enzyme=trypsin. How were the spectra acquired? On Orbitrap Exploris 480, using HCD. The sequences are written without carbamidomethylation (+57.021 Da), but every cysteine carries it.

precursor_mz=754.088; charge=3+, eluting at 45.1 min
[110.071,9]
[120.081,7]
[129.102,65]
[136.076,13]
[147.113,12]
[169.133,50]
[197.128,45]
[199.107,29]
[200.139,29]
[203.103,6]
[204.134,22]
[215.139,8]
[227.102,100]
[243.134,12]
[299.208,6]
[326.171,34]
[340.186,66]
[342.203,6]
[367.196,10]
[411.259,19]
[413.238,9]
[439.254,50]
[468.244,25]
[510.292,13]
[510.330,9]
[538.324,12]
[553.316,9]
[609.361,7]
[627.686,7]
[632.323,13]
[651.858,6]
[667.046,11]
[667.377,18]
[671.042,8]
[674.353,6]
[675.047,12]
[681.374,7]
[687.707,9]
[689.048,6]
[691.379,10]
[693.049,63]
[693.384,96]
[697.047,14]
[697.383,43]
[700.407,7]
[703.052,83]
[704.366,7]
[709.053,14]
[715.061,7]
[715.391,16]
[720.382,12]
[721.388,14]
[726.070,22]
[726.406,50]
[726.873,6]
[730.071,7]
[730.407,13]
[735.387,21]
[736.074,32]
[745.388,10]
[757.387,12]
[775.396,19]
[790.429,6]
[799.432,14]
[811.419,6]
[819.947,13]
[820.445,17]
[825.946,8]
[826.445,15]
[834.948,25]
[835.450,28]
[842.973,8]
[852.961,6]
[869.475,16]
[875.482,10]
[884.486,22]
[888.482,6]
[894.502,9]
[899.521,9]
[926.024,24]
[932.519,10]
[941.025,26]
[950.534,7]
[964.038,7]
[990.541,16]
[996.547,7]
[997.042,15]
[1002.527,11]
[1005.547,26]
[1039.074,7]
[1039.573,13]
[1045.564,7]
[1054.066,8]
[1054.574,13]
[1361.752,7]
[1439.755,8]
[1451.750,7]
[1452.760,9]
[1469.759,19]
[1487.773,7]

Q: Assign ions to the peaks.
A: 129.102 y1-H2O+, 136.076 immonium Y, 147.113 y1+, 169.133 a2+, 197.128 b2+, 204.134 y2+, 326.171 b3+, 340.186 internal-PEL, 342.203 internal-ELV, 367.196 y3+, 411.259 a4+, 413.238 internal-ELVA, 439.254 b4+, 468.244 y4+, 510.292 internal-PELVA, 510.330 a5+, 538.324 b5+, 609.361 b6+, 667.377 y6+, 681.374 y12++, 826.445 y13++, 852.961 y14-H2O++, 894.502 y8+, 1361.752 y12+

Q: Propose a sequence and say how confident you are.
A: VPELVAK(+162.05)PELQNIAKTYGK
Confidence: 0.90

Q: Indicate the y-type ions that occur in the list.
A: y1, y2, y3, y4, y6, y8, y12 and y13.

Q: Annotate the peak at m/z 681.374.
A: The ion y12++ accounts for m/z 681.374: the last 12 residues (PELQNIAKTYGK), charge 2+.